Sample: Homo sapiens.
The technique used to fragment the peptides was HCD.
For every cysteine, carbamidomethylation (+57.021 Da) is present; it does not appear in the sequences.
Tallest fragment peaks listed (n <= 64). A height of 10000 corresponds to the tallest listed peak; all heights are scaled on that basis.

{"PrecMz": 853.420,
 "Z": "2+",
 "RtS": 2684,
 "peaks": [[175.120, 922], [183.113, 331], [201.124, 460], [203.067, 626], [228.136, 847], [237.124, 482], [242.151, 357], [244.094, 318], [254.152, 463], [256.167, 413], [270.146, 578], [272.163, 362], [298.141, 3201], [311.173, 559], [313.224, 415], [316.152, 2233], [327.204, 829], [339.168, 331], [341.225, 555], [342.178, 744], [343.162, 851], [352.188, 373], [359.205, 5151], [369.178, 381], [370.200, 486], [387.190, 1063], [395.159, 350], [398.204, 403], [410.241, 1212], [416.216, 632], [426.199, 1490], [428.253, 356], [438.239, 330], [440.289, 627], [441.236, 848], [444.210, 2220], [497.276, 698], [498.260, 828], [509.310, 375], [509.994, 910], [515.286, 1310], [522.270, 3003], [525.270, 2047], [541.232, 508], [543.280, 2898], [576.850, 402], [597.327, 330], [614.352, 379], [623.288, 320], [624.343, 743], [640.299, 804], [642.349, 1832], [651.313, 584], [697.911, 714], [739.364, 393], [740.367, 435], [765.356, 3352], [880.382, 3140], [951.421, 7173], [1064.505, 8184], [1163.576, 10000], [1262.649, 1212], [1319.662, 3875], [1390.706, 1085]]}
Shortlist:
#1 DSLAGVVIADNEYPSR [0.90]
PTMs: none | Monoisotopic mass: 1704.8319 Da | Intensity explained: 83% | Cleavages seen: 13 of 15 | From protein: Synaptobrevin homolog YKT6 (YKT6, O15498) | Residues: 73-88 | Stretches of unproven order: D1-S2, P14-S15
Marked peaks:
ion	m/z
y1	175.120
int(SL-H2O)	183.113
int(SL)	201.124
b2	203.067
int(AGV)	228.136
int(LAG)	242.151
int(NE)	244.094
int(SLA-H2O)	254.152
int(GVV)	256.167
int(SLA)	272.163
b3-H2O	298.141
b3	316.152
int(AGVV)	327.204
y3-NH3	342.178
y3	359.205
b4-H2O	369.178
b4	387.190
a5	416.216
b5-H2O	426.199
b5	444.210
a6	515.286
y4	522.270
b6-H2O	525.270
b6	543.280
a7	614.352
b7-H2O	624.343
b7	642.349
y5	651.313
y6	765.356
y7	880.382
y8	951.421
y9	1064.505
y10	1163.576
y11	1262.649
y12	1319.662
y13	1390.706